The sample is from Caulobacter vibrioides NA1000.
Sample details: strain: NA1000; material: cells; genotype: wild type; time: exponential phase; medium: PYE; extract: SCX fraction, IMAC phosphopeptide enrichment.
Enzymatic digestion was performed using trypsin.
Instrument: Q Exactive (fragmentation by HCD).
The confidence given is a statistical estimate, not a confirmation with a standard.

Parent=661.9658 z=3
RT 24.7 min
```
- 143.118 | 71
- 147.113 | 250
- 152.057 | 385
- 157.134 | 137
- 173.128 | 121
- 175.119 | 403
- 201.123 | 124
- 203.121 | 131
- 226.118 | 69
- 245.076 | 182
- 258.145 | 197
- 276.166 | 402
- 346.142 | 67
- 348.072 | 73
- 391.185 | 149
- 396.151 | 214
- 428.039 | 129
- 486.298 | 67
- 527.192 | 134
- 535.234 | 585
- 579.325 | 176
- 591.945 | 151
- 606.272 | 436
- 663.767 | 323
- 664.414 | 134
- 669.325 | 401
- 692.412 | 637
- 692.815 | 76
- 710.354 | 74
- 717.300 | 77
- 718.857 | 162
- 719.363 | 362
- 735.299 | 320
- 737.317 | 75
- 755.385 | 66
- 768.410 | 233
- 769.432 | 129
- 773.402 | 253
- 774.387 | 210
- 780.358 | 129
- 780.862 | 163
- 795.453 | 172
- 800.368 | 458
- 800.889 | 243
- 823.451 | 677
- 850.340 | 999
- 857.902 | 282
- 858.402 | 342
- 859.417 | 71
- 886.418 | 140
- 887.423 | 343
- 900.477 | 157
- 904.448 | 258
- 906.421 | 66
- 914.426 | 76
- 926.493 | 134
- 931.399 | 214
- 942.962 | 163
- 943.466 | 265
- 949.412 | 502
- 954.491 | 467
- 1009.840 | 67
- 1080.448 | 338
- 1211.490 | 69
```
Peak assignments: 147.113 y(1) +K; 391.185 y(3) +DE; 535.234 y(5) +GS; 606.272 y(6) +A; 850.340 y(8) +DE; 949.412 y(9) +V; 258.145 y(2)-H2O; 717.300 y(7)-H2O; 931.399 y(9)-H2O
Matches:
1. CRPIGTLM[+15.9949]M[+15.9949]VDEAGSDEK (prob. 0.85)
2. CRP[+15.9949]IGTLM[+15.9949]MVDEAGSDEK (prob. 0.05)
Monoisotopic mass: 1982.8747 Da | Intensity explained: 23% | Backbone bonds with an ion: 6 of 17 | Protein's organism: Caulobacter vibrioides | Observed mass: 1982.876 Da | Order not fixed by the main ion series: C1-M9, D11-E12, G14-S15, D16-E17